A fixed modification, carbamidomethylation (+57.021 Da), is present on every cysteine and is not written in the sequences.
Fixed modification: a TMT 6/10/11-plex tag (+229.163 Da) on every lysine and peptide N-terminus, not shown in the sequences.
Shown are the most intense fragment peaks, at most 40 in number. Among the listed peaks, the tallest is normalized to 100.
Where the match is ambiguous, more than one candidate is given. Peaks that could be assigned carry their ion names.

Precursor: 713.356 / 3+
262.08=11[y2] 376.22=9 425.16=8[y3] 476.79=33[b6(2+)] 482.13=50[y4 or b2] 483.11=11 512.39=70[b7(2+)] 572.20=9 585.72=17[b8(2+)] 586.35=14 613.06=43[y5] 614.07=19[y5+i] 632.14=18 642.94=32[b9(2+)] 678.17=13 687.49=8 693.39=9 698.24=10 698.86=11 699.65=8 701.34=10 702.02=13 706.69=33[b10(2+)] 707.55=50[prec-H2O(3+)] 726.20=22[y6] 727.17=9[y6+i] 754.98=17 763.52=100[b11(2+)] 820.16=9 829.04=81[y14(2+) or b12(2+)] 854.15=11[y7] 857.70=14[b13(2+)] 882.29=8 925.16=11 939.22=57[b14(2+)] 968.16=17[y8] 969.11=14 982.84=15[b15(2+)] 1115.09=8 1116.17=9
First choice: DHLLEDAFNQIMGYSR
Confidence in the match: almost certain, 99%
Bonds covered: 9 of 15 | Protein: E3 ubiquitin-protein ligase HECW2 (Hecw2, Q6I6G8) | Location: 1229-1244 | Protein's organism: Mus musculus | Observed mass: 2137.046 Da | Residues the ladder does not order: D1-D6, M12-G13

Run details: Taxon: Mus musculus. Protein cleavage by trypsin. Fragment ions were generated by CID. Expect fragment mass errors of up to 0.5 m/z.